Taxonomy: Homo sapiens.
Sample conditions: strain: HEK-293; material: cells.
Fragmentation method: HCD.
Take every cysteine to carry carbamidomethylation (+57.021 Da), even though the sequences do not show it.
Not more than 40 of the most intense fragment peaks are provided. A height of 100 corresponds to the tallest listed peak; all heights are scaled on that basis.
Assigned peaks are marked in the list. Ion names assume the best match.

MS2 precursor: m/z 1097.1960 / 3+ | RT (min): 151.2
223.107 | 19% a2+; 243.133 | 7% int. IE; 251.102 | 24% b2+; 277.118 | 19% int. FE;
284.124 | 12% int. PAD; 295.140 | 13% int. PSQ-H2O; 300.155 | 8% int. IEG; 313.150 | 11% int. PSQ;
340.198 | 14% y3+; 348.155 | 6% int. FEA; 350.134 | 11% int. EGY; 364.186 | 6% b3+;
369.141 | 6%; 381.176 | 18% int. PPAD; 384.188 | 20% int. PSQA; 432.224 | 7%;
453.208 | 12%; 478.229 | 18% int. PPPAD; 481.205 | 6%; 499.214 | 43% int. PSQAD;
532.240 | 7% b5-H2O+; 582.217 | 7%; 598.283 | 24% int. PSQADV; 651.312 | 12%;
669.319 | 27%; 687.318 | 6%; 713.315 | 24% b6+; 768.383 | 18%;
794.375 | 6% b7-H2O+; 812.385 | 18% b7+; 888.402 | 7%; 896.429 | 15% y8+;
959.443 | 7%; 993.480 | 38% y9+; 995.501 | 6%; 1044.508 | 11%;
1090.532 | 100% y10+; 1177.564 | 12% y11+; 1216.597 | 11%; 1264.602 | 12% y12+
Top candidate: SYIEGYVPSQADVAVFEAVSSPPPADLCHAL (90%)
Modifications: only the fixed ones
Elemental formula: C148H221N35O48S
Monoisotopic mass: 3288.5649 Da
Precursor mass error: +0.4 ppm
Intensity explained: 78%
Bonds covered: 10 of 30
Source protein: Elongation factor 1-beta (EEF1B2, P24534)
Protein positions: 23-53
Species: Homo sapiens
Observed mass: 3288.566 Da
Stretches of unproven order: S1-Y2, E4-Y6, P8-V19, P24-C28, H29-L31